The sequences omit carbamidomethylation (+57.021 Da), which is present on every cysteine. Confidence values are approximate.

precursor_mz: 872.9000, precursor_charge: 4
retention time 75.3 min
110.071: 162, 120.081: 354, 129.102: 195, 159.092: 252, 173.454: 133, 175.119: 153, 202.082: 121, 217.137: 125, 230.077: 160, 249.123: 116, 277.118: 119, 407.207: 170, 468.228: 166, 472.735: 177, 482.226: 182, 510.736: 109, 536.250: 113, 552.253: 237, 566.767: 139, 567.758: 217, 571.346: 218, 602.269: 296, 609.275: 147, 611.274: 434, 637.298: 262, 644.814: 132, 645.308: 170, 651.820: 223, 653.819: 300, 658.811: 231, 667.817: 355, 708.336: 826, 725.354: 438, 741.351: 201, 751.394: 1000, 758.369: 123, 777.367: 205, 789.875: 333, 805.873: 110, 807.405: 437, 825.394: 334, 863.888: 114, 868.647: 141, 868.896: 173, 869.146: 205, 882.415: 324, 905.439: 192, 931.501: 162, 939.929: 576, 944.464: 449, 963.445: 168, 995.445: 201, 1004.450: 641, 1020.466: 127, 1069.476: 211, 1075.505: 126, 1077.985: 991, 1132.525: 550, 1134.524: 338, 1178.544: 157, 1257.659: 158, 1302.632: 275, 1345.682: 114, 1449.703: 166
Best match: NDKGHGPAWGNSLFEDNAEFGLGMHVATETMR [near certain]
Modified residues: none; Mass error: +1.0 ppm; Intensity explained: 77%; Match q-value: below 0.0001; Protein: Pyruvate-ferredoxin/flavodoxin oxidoreductase (por, A0AA86AQI5); Position in protein: 864-895; Organism: Sulfurospirillum multivorans
Identified fragments: 110.071 -> immonium H, 120.081 -> immonium F, 159.092 -> immonium W, 175.119 -> y1, 202.082 -> a2, 230.077 -> b2, 249.123 -> internal FE-CO, 277.118 -> internal FE, 407.207 -> y3, 472.735 -> y8++, 482.226 -> b9++, 510.736 -> b10++, 536.250 -> y4, 552.253 -> b5, 566.767 -> y10++, 567.758 -> b11++, 602.269 -> b12-H2O++, 609.275 -> b6, 611.274 -> b12++, 637.298 -> y5, 651.820 -> y12++, 658.811 -> b13-H2O++, 667.817 -> b13++, 708.336 -> y6, 725.354 -> y13++, 741.351 -> b14++, 777.367 -> b8, 789.875 -> y14++, 805.873 -> b15++, 807.405 -> y7, 825.394 -> y15++, 868.647 -> parent-NH3++++, 868.896 -> parent-NH3++++ M+1, 869.146 -> parent-NH3++++ M+2, 882.415 -> y16++, 939.929 -> y17++, 944.464 -> y8, 963.445 -> b9, 995.445 -> y18-H2O++, 1004.450 -> y18++, 1020.466 -> b10, 1069.476 -> y19-NH3++, 1075.505 -> y9, 1077.985 -> y19++, 1132.525 -> y10, 1302.632 -> y12, 1449.703 -> y13

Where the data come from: Species listed for the study: Sulfurospirillum multivorans and Sulfurospirillum cavolei NBRC 109482. Conditions of this sample: material: cells; extract: crude extract, short SDS gel cleanup. The protein sample was treated with trypsin for digestion. Acquired on Orbitrap Fusion with HCD.